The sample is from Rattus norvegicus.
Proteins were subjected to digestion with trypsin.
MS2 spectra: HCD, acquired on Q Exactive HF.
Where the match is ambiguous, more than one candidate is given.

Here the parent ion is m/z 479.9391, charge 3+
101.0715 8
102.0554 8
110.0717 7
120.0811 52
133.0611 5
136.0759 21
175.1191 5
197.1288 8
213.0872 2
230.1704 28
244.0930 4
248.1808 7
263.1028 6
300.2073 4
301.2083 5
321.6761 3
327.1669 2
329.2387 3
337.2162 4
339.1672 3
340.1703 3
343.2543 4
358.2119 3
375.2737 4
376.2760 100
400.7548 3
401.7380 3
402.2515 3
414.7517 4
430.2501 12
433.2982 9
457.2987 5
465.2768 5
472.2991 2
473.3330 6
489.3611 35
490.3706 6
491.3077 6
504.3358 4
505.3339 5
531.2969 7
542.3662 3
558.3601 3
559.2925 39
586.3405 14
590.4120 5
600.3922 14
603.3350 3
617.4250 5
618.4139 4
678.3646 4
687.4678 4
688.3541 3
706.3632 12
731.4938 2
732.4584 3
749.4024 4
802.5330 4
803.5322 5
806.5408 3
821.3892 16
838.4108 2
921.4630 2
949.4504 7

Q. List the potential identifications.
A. [+229.1629]-AEEFDQIK[+229.1629]
Est. probability: 0.99
Could also be: none found

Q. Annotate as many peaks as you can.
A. Q immonium at 101.0715; E immonium at 102.0554; F immonium at 120.0811; cleaved tag at 230.1704; int DQ at 244.0930; int FD at 263.1028; b1 at 301.2083; y4-NH3(2+) at 358.2119; y1 at 376.2760; a2 at 402.2515; b2 at 430.2501; y2 at 489.3611; a3 at 531.2969; b3 at 559.2925; y3-NH3 at 600.3922; y3 at 617.4250; a4 at 678.3646; b4-H2O at 688.3541; b4 at 706.3632; b5 at 821.3892; b6 at 949.4504

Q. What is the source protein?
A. Activating signal cointegrator 1 complex subunit 3 (Ascc3, F1LPQ2), residues 1019 to 1026.

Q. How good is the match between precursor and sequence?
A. A theoretical m/z of 479.9378 puts the error at +2.6 ppm.